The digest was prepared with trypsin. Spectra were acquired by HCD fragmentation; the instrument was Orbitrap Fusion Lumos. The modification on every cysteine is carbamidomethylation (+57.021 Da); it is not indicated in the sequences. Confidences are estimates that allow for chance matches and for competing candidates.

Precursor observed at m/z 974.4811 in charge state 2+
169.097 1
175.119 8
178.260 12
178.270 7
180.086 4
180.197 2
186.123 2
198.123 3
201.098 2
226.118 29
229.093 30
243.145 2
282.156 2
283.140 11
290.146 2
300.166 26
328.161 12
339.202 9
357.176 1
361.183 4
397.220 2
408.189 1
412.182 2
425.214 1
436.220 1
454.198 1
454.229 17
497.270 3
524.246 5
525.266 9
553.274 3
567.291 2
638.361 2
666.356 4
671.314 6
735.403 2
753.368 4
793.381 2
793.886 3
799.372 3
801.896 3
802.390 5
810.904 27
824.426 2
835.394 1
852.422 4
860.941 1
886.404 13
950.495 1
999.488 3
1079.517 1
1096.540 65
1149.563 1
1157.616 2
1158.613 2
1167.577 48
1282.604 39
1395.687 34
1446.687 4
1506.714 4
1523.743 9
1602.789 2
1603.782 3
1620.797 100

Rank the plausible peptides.
GGNVPQLDAPISQFYADR (very strong, 99%)

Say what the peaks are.
175.119 y1; 290.146 y2; 361.183 y3; 524.246 y4; 671.314 y5; 799.372 y6; 886.404 y7; 999.488 y8; 1096.540 y9; 1167.577 y10; 1282.604 y11; 1395.687 y12; 1523.743 y13; 1620.797 y14; 810.904 y14++; 229.093 b3; 328.161 b4; 425.214 b5; 553.274 b6; 666.356 b7; 852.422 b9; 1079.517 y9-NH3; 1149.563 y10-H2O; 1506.714 y13-NH3; 753.368 y13-H2O++; 1602.789 y14-H2O; 1603.782 y14-NH3; 801.896 y14-H2O++; 802.390 y14-NH3++; 408.189 b5-NH3; 835.394 b9-NH3; 201.098 a3; 300.166 a4; 397.220 a5; 638.361 a7; 824.426 a9; 169.097 AP internal; 198.123 PQ-CO internal; 226.118 PQ internal; 339.202 PQL internal; 357.176 QLD internal; 454.229 PQLD internal; 525.266 PQLDA internal

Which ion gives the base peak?
Ion y14 is the peak at m/z 1620.797: the last 14 residues (PQLDAPISQFYADR), charge 1+.

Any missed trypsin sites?
Zero missed sites.

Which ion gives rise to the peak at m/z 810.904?
m/z 810.904 is assigned as y14++, that is, the last 14 residues (PQLDAPISQFYADR), charge 2+.